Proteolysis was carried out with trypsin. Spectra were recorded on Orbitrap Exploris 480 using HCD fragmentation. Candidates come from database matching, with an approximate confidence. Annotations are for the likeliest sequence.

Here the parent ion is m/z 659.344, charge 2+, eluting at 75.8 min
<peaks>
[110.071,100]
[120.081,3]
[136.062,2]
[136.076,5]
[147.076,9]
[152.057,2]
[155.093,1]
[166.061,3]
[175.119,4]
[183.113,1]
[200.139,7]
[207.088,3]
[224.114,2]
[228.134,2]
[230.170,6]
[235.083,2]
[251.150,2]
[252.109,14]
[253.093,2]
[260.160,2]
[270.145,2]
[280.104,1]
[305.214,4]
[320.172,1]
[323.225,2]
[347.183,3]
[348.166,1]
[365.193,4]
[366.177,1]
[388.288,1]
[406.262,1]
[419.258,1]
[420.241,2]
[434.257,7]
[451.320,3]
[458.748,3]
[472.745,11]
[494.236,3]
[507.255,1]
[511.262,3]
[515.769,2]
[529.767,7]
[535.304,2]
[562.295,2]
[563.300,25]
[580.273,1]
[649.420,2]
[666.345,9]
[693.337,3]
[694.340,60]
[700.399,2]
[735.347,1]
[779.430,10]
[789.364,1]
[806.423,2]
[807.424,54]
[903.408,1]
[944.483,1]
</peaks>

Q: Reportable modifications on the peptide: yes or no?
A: Yes. Reportable: a TMTpro tag on the N-terminus.

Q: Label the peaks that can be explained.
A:
- immonium H, 110.071
- y1, 147.076
- NL-CO internal, 200.139
- HN-CO internal, 224.114
- NL internal, 228.134
- IH internal, 251.150
- HN internal, 252.109
- y2, 260.160
- intact tag, 305.214
- IHN internal, 365.193
- a1, 406.262
- b1, 434.257
- b5++, 472.745
- y4-NH3, 494.236
- y4, 511.262
- b6++, 529.767
- a2, 535.304
- b2, 563.300
- a3, 666.345
- b3, 694.340
- a4, 779.430
- b4, 807.424
- b5, 944.483

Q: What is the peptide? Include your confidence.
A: (+304.21)-EEMIHNLQ (0.99)

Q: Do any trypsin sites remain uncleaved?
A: None present.

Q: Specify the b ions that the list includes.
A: b1, b2, b3, b4, b5 and b6.